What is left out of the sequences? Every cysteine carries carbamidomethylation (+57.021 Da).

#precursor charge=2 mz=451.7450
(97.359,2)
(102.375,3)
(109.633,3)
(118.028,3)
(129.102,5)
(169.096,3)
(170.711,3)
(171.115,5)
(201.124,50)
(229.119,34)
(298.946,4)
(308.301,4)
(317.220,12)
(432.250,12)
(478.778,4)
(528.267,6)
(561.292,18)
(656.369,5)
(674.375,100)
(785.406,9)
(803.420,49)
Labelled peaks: 432.250 (y4), 561.292 (y5 +E), 674.375 (y6 +L), 803.420 (y7 +E), 229.119 (b2 +VE), 656.369 (y6-H2O), 785.406 (y7-H2O), 201.124 (a2)
Potential peptides: {"VELEAKVD": 0.99}
Formula: C39H67N9O15
Precursor mass error: -0.2 ppm
Share of listed intensity explained: 83%
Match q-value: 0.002
Source protein: Keratin, type II cytoskeletal 5 (KRT5, P13647)
Position in protein: 287-294
Species: Homo sapiens
Measured neutral mass: 901.475 Da

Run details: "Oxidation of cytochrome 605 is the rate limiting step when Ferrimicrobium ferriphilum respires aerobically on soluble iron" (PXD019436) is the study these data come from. The biological source of the sample is Ferrimicrobium acidiphilum DSM 19497. Conditions of this sample: strain: DSM 19497; material: cells. Proteolysis: trypsin. The fragmentation method was HCD, and the measurements were made on Orbitrap Fusion.